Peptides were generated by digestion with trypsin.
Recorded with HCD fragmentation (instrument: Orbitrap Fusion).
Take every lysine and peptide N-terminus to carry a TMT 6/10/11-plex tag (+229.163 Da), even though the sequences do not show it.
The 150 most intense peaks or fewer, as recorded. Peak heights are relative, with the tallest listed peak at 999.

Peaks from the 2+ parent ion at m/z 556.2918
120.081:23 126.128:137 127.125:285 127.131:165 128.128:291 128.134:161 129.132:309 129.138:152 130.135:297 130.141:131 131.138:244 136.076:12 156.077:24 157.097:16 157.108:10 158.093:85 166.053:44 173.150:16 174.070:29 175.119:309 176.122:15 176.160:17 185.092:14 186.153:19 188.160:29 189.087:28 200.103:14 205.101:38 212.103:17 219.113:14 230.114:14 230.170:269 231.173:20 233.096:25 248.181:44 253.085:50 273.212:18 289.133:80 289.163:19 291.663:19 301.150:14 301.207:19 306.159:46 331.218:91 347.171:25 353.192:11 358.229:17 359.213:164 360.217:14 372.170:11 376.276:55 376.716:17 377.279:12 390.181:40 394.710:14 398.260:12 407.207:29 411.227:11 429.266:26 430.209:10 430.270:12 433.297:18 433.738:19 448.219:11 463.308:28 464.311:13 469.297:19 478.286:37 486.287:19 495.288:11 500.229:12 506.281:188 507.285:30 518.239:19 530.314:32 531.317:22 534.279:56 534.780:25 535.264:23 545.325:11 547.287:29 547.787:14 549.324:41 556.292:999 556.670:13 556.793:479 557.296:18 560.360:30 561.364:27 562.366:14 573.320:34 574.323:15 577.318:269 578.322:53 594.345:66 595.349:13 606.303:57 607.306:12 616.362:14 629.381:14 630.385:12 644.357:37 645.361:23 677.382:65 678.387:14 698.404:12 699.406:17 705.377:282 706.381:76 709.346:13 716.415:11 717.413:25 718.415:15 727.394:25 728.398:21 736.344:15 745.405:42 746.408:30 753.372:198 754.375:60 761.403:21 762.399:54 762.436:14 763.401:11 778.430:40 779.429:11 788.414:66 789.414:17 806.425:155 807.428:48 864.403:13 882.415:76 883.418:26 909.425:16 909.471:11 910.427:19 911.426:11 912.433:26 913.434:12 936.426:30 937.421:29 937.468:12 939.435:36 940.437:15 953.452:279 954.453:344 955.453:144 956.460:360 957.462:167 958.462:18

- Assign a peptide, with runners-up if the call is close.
  EFAQTMR
Probability correct: 0.99
Lower-ranked matches: none

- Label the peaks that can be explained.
  175.12 y(1)+ | 306.16 y(2)+ | 407.21 y(3)+ | 535.26 y(4)+ | 606.30 y(5)+ | 753.37 y(6)+ | 359.21 b(1)+ | 506.28 b(2)+ | 577.32 b(3)+ | 705.38 b(4)+ | 806.43 b(5)+ | 937.47 b(6)+ | 157.11 y(1)-H2O+ | 158.09 y(1)-NH3+ | 289.13 y(2)-NH3+ | 390.18 y(3)-NH3+ | 518.24 y(4)-NH3+ | 736.34 y(6)-NH3+ | 788.41 b(5)-H2O+ | 331.22 a(1)+ | 478.29 a(2)+ | 549.32 a(3)+ | 677.38 a(4)+ | 778.43 a(5)+ | 909.47 a(6)+ | 547.29 prec-H2O++ | 556.29 prec++ | 200.10 int. AQ | 205.10 int. TM-CO | 212.10 int. QT-H2O | 219.11 int. FA | 230.11 int. QT | 233.10 int. TM | 301.15 int. AQT | 347.17 int. FAQ | 448.22 int. FAQT | 120.08 imm F | 230.17 intact tag | 126.13 reporter ion | 127.13 reporter ion | 127.13 reporter ion | 128.13 reporter ion | 128.13 reporter ion | 129.13 reporter ion | 129.14 reporter ion | 130.14 reporter ion | 130.14 reporter ion | 131.14 reporter ion | 176.12 y(1)+ isotope | 231.17 intact tag isotope | 360.22 b(1)+ isotope | 507.29 b(2)+ isotope | 547.79 prec-H2O++ isotope | 556.79 prec++ isotope | 557.30 prec++ 2nd isotope | 578.32 b(3)+ isotope | 607.31 y(5)+ isotope | 678.39 a(4)+ isotope | 706.38 b(4)+ isotope | 754.38 y(6)+ isotope | 779.43 a(5)+ isotope | 789.41 b(5)-H2O+ isotope | 807.43 b(5)+ isotope

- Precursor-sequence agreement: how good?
  m/z calculated: 556.2920. Resulting error: -0.4 ppm.

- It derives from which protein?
  T-complex protein 1 subunit theta (CCT8, Q7K3J0), residues 38 to 44.

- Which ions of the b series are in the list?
  b1, b2, b3, b4, b5 and b6.

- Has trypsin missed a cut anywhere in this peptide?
  Count: 0.